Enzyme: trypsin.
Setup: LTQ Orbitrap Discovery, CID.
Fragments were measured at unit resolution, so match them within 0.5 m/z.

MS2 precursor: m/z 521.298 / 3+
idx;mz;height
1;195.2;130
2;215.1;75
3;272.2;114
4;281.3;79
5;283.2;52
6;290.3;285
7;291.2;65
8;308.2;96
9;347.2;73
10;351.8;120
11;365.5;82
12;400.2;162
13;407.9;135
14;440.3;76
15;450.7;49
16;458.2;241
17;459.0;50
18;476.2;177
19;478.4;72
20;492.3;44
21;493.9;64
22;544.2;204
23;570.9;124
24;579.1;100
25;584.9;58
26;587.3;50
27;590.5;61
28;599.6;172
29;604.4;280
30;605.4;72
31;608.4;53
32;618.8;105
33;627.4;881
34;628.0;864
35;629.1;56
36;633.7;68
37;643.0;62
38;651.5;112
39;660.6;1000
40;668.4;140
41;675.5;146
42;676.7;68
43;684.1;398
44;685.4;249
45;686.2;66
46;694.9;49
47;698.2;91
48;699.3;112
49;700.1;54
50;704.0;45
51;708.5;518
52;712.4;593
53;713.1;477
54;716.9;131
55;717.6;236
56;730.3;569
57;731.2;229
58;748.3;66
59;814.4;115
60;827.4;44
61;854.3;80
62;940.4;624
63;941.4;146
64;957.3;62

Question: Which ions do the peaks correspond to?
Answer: 347.2: y3+; 476.2: y4+; 604.4: y5+; 814.4: y7+; 407.9: y7++; 579.1: y9++; 660.6: y10++; 716.9: y11++; 748.3: b5+; 608.4: b9++; 708.5: b11++; 587.3: y5-NH3+; 599.6: b9-H2O++; 215.1: a2+; 544.2: b8++ or b4-H2O+; 605.4: y5+ 13C

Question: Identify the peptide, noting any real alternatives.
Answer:
1. EIYRWPIKESLK (0.99)

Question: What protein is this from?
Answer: Ryanodine receptor 1 (Ryr1, E9PZQ0), residues 2804 to 2815; it is shared, with other genes numbering 1.

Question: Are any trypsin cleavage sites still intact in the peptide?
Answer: The enzyme failed to cut after R4 and K8, giving a count of 2.

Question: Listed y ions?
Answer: y3, y4, y5, y7, y9, y10 and y11.